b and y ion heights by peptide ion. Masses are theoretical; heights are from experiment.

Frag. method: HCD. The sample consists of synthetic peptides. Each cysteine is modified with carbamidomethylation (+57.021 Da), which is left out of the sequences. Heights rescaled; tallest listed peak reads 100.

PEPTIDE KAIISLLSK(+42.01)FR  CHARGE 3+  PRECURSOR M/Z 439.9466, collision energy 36
175.119 17 = y1
313.223 15 = b3
322.187 22 = y2
426.307 8 = b4
492.293 17 = y3
513.340 19 = b5
579.325 100 = y4
626.424 25 = b6
692.409 28 = y5

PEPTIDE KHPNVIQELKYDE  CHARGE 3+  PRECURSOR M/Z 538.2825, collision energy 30
148.060 17 = y1
239.132 4 = b4++
263.087 7 = y2
266.161 25 = b2
288.666 21 = b5++
334.169 1 = y5++
345.208 21 = b6++
409.238 11 = b7++
426.151 6 = y3
462.719 3 = y7++
473.759 6 = b8++
477.257 13 = b4
519.261 3 = y8++
530.301 2 = b9++
554.246 20 = y4
576.325 100 = b5
667.330 24 = y5
674.343 9 = y11++
675.880 2 = b11++
689.409 18 = b6
733.394 6 = b12++
796.372 28 = y6
817.468 3 = b7
924.431 28 = y7
946.510 2 = b8
1037.515 4 = y8
1059.595 2 = b9

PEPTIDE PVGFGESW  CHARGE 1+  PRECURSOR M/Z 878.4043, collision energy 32
197.128 52 = b2
205.097 46 = y1
254.150 100 = b3
292.129 67 = y2
401.218 40 = b4
421.172 21 = y3
458.240 13 = b5
478.193 26 = y4
587.282 41 = b6
625.262 14 = y5
674.314 37 = b7
682.283 18 = y6

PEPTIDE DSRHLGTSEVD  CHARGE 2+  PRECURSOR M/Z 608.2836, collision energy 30
134.045 3 = y1
233.113 15 = y2
359.167 4 = b3
384.193 6 = b7++
427.709 7 = b8++
492.231 100 = b9++
496.226 7 = b4
541.765 42 = b10++
550.770 5 = y10++
609.310 13 = b5
666.332 5 = b6
767.379 7 = b7
854.411 3 = b8
983.454 30 = b9

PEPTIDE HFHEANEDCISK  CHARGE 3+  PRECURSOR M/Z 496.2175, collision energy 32
147.113 32 = y1
211.600 22 = b3++
234.145 77 = y2
276.122 100 = b4++
285.135 32 = b2
311.640 59 = b5++
347.229 17 = y3
368.662 37 = b6++
422.194 44 = b3
433.183 19 = b7++
490.696 37 = b8++
507.260 23 = y4
533.229 1 = y9++
551.236 23 = b4
570.712 18 = b9++
601.759 3 = y10++
622.273 46 = b5
627.254 2 = b10++
670.770 1 = b11++
675.293 3 = y11++
736.316 10 = b6
751.329 24 = y6
865.359 35 = b7
936.409 11 = y8
980.386 9 = b8
1065.452 3 = y9
1140.416 5 = b9

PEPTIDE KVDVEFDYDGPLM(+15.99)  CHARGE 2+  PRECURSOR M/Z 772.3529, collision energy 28
166.053 100 = y1
228.171 3 = b2
279.137 13 = y2
343.198 6 = b3
376.190 44 = y3
433.212 38 = y4
442.266 13 = b4
548.238 13 = y5
556.251 2 = b9++
571.309 14 = b5
584.761 4 = b10++
633.288 8 = b11++
689.830 1 = b12++
711.302 8 = y6
718.377 16 = b6
826.329 6 = y7
833.404 19 = b7
973.397 4 = y8
996.467 12 = b8
1102.440 2 = y9
1111.494 19 = b9
1168.516 29 = b10
1378.652 15 = b12

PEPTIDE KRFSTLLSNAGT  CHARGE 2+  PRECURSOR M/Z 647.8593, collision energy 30
120.066 19 = y1
177.087 13 = y2
248.124 6 = y3
285.203 4 = b2
362.167 6 = y4
367.221 6 = b6++
423.763 15 = b7++
449.199 12 = y5
467.279 10 = b8++
519.304 6 = b4
524.301 65 = b9++
559.819 100 = b10++
562.283 10 = y6
588.330 46 = b11++
620.352 8 = b5
733.436 40 = b6
846.520 92 = b7
933.552 29 = b8
1047.595 37 = b9
1118.632 19 = b10
1175.653 10 = b11

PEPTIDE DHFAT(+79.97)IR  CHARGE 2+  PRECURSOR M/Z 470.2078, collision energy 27
175.119 12 = y1
253.093 100 = b2
288.203 29 = y2
400.162 20 = b3
471.199 3 = b4
540.254 6 = y4
687.323 22 = y5

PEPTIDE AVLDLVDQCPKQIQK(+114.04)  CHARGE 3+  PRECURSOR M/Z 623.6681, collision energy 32
171.113 91 = b2
261.156 100 = y1
284.197 11 = b3
399.224 22 = b4
502.298 11 = y3
508.271 5 = y7++
512.308 8 = b5
572.301 7 = y8++
629.814 21 = y9++
679.348 21 = y10++
684.353 6 = b12++
735.890 19 = y11++
758.452 9 = y5
793.404 21 = y12++
849.946 14 = y13++
855.505 84 = y6
1015.535 31 = y7
1143.594 9 = y8
1258.621 39 = y9
1357.689 8 = y10

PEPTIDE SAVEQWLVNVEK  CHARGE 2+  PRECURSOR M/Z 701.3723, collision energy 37
147.113 26 = y1
159.076 89 = b2
258.145 95 = b3
276.155 43 = y2
375.224 34 = y3
387.187 17 = b4
489.267 100 = y4
515.246 7 = b5
588.335 78 = y5
701.419 62 = y6
814.409 1 = b7
887.499 52 = y7
1015.557 14 = y8
1126.589 6 = b10
1144.600 17 = y9
1243.668 4 = y10